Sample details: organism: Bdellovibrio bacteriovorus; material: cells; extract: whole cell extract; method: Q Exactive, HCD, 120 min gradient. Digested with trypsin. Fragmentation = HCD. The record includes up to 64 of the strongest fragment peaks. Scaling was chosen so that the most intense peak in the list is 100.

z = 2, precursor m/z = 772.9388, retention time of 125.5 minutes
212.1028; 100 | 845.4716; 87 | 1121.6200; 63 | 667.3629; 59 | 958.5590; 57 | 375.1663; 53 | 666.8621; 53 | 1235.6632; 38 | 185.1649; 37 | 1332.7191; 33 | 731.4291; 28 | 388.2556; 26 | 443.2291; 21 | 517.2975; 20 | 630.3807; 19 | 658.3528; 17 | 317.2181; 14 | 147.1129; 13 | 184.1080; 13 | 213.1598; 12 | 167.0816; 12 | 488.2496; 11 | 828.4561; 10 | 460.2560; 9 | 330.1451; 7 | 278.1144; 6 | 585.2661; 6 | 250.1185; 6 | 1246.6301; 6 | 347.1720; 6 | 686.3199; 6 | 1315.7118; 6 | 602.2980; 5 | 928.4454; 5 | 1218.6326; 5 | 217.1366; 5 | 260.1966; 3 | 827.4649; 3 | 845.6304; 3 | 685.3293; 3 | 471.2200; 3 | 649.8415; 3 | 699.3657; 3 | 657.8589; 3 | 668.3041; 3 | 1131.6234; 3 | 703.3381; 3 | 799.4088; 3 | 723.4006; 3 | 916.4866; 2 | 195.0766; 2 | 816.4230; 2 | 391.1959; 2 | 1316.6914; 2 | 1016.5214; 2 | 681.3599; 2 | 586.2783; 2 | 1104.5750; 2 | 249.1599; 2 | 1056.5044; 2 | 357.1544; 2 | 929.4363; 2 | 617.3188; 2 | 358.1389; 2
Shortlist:
  VLPNYLNTLEAGLK (0.99)
PTMs: none
Theoretical neutral mass: 1543.8610 Da
Intensity explained: 83%
Backbone bonds with an ion: 13 of 13
Protein's organism: Bdellovibrio bacteriovorus
Precursor neutral mass: 1543.863 Da
Residues the ladder does not order: none
Annotation: y1+ 147.11, int(PN-CO) 184.11, a2+ 185.16, int(PN) 212.10, b2+ 213.16, int(NY-CO) 250.12, y2+ 260.20, int(NY) 278.11, y3+ 317.22, int(PNY) 375.17, y4+ 388.26, int(NYL) 391.20, int(LPNY) 488.25, y5+ 517.30, y6+ 630.38, y12-H2O++ 657.86, y12-NH3++ 658.35, y12++ 666.86, y12++ isotope 667.36, int(PNYLNT) 703.34, y13++ 723.40, y7+ 731.43, y8-H2O+ 827.46, y8+ 845.47, y9+ 958.56, y10+ 1121.62, y11-NH3+ 1218.63, y11+ 1235.66, y12+ 1332.72